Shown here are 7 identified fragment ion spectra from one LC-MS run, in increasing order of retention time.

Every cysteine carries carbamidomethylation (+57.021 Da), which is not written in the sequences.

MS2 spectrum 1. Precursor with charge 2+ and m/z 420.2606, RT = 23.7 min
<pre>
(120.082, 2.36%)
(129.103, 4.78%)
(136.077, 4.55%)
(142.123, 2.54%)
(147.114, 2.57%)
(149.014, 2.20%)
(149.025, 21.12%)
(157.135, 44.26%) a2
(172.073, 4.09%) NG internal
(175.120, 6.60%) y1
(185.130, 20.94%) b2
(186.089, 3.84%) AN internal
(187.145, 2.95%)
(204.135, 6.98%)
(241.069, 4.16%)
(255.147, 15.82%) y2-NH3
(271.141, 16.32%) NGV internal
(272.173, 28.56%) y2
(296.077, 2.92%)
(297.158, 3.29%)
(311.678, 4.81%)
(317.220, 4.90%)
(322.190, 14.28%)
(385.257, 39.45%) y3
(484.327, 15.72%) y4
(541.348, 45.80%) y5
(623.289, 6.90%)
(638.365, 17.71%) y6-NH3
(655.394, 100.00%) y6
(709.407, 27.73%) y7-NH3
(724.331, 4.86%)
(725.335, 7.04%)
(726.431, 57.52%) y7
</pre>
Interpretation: LANGVIPR
Certainty: 99%
Molecular formula: C37H66N12O10
Precursor error: +5.0 ppm
Observed mass: 838.507 Da

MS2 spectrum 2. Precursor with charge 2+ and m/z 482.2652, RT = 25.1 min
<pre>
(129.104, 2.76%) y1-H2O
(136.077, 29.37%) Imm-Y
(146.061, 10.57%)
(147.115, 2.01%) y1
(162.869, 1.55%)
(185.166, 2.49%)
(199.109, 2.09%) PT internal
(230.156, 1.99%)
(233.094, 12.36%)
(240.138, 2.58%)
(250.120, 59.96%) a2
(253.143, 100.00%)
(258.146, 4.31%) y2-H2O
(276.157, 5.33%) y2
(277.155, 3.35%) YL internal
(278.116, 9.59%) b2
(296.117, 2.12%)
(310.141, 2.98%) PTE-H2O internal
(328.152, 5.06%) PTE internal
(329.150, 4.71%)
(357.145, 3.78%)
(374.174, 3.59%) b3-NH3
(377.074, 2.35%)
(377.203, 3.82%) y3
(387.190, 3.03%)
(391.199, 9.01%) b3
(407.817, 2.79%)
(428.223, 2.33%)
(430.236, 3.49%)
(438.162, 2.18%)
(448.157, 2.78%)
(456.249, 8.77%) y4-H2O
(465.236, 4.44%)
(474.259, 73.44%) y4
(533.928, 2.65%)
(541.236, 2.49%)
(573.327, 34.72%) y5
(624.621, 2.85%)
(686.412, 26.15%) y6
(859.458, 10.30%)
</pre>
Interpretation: NYLVPTEK
Certainty: 99%
Molecular formula: C44H70N10O14
Precursor error: +8.9 ppm
Observed mass: 962.516 Da

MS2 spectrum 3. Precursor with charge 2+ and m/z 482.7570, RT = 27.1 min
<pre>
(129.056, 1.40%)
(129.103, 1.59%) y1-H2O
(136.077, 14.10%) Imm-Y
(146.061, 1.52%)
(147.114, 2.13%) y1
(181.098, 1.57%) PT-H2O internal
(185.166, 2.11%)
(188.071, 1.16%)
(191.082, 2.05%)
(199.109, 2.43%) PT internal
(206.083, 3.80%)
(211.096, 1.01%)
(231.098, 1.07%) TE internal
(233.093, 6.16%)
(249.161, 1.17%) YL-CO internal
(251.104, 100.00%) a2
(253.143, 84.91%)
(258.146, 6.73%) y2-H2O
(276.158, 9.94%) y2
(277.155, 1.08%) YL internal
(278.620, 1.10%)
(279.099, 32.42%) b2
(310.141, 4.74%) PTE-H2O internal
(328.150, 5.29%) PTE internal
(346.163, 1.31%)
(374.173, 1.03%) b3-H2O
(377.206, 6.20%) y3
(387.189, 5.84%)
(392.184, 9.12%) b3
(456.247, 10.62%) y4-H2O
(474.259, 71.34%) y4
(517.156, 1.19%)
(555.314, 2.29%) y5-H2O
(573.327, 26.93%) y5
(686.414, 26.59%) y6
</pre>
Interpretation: N(deam)YLVPTEK
Certainty: 99%
Molecular formula: C44H69N9O15
Precursor error: +8.4 ppm
Observed mass: 963.499 Da

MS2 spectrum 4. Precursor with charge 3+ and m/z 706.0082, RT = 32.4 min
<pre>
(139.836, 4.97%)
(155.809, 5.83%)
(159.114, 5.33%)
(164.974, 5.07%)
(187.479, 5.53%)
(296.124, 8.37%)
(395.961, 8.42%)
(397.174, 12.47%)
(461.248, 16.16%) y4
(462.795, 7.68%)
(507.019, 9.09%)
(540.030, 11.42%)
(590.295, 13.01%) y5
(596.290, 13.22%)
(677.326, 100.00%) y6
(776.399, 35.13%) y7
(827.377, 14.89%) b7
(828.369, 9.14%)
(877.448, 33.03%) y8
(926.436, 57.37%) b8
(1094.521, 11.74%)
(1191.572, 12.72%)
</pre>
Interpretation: YPHVESNVPSETVSEASQR
Certainty: 90%
Molecular formula: C89H138N26O34
Precursor error: +7.5 ppm
Observed mass: 2115.003 Da

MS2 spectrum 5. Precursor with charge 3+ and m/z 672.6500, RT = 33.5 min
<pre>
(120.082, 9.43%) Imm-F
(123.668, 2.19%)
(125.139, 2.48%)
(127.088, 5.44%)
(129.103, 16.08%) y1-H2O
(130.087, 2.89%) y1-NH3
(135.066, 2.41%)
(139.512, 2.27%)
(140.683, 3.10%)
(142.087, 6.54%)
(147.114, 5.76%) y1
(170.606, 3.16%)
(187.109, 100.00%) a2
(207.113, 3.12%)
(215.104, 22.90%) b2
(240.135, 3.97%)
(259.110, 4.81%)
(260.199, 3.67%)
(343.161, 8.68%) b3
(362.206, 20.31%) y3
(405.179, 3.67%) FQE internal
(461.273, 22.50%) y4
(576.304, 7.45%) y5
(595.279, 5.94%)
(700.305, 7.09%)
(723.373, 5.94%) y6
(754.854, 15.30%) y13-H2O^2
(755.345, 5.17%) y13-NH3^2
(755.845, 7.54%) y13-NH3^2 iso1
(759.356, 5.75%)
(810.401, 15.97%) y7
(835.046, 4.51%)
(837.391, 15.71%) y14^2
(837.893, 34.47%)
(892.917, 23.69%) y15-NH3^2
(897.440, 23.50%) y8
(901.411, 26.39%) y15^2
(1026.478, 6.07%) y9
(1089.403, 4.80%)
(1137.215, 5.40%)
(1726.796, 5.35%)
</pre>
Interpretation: N(deam)VQFQEDKESSFDVSQK
Certainty: 99%
Molecular formula: C86H130N22O34
Precursor error: +8.0 ppm
Observed mass: 2014.928 Da

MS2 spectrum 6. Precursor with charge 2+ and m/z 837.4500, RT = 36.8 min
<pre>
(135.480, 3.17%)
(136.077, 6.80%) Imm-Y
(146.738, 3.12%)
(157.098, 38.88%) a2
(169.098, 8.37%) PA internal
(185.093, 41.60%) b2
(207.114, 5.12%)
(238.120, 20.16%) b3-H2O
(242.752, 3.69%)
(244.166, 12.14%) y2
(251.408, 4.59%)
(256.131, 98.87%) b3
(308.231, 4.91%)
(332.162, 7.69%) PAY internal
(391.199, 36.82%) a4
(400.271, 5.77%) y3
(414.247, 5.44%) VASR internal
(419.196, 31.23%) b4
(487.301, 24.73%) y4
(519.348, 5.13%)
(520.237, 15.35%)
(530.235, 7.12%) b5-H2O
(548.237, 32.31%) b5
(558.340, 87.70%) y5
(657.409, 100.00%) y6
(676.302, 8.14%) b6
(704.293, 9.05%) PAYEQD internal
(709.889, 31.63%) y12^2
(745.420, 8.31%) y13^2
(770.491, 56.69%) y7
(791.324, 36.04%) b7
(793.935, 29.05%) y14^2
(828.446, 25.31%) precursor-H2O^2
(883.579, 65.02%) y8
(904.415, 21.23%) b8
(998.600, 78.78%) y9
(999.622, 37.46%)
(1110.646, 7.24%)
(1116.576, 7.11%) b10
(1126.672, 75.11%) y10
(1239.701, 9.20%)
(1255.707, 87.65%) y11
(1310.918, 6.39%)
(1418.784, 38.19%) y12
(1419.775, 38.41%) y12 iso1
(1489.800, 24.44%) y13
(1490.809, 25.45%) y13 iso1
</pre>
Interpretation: SPAYEQDLIVASRPK
Certainty: 99%
Molecular formula: C74H120N20O24
Precursor error: +4.2 ppm
Observed mass: 1672.885 Da

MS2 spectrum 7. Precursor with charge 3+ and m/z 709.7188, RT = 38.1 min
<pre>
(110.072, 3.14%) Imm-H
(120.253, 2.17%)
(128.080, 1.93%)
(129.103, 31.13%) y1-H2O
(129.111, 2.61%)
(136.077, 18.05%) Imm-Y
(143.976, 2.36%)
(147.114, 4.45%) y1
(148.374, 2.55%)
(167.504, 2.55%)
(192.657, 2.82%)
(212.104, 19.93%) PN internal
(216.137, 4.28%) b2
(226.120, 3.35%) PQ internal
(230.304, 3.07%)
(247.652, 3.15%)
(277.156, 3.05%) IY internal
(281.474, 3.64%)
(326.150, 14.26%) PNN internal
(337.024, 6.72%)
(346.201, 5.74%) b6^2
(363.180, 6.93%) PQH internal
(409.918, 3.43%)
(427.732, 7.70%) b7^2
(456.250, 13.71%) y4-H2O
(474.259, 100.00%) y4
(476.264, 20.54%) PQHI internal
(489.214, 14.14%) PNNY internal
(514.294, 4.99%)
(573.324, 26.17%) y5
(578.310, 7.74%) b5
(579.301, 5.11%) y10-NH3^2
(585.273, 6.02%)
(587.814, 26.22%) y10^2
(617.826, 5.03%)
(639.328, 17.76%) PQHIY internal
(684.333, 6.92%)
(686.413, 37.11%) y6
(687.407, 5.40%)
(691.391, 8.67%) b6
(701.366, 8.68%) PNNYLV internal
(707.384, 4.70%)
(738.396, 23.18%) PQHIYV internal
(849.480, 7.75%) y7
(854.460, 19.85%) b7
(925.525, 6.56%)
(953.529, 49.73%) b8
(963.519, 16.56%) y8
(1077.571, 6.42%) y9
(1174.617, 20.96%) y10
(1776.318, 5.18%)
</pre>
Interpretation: SKPQHIYVPNNYLVPTEK
Certainty: 99%
Molecular formula: C98H151N25O28
Precursor error: +8.7 ppm
Observed mass: 2126.135 Da

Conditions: Organism(s): Homo sapiens. The technique used to fragment the peptides was HCD.